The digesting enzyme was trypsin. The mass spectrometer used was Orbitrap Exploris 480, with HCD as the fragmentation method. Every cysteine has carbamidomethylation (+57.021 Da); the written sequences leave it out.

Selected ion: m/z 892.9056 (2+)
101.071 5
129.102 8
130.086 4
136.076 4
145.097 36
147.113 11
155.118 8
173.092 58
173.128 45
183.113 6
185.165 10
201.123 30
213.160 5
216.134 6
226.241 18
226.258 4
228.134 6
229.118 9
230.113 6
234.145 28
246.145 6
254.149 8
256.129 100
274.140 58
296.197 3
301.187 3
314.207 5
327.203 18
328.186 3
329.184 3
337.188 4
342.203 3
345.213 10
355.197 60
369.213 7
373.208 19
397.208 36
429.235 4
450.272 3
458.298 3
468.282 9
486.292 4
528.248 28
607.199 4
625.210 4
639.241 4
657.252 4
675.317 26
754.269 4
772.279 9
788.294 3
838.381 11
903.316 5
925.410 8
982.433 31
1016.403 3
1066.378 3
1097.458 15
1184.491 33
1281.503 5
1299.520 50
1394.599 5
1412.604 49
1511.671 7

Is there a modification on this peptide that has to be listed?
None.

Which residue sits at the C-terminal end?
Lysine, K.

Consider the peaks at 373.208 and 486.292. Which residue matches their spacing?
With a residue mass of 113.084, leucine or isoleucine (L/I) matches the gap of 113.084.

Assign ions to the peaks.
147.113 y1 +K | 234.145 y2 +S | 397.208 y3 +Y | 528.248 y4 +M | 675.317 y5 +F | 838.381 y6 +Y | 925.410 y7 +S | 982.433 y8 +G | 1097.458 y9 +D | 1184.491 y10 +S | 1299.520 y11 +D | 1412.604 y12 +L | 1511.671 y13 +V | 173.092 b2 +TA | 274.140 b3 +T | 373.208 b4 +V | 486.292 b5 +L | 129.102 y1-H2O | 130.086 y1-NH3 | 216.134 y2-H2O | 1281.503 y11-H2O | 1394.599 y12-H2O | 256.129 b3-H2O | 355.197 b4-H2O | 468.282 b5-H2O | 145.097 a2 | 246.145 a3 | 345.213 a4 | 458.298 a5 | 173.128 internal-TV-CO | 183.113 internal-TV-H2O | 185.165 internal-VL-CO | 201.123 internal-TV | 213.160 internal-VL | 229.118 internal-LD | 296.197 internal-TVL-H2O | 314.207 internal-TVL | 328.186 internal-VLD | 429.235 internal-TVLD | 136.076 Y immonium

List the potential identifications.
TATVLDSDGSYFMYSK (prob. 99%)

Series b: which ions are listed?
b2, b3, b4 and b5.

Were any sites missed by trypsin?
No, none.

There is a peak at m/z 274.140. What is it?
That peak, m/z 274.140, is b3: the first 3 residues (TAT), charge 1+.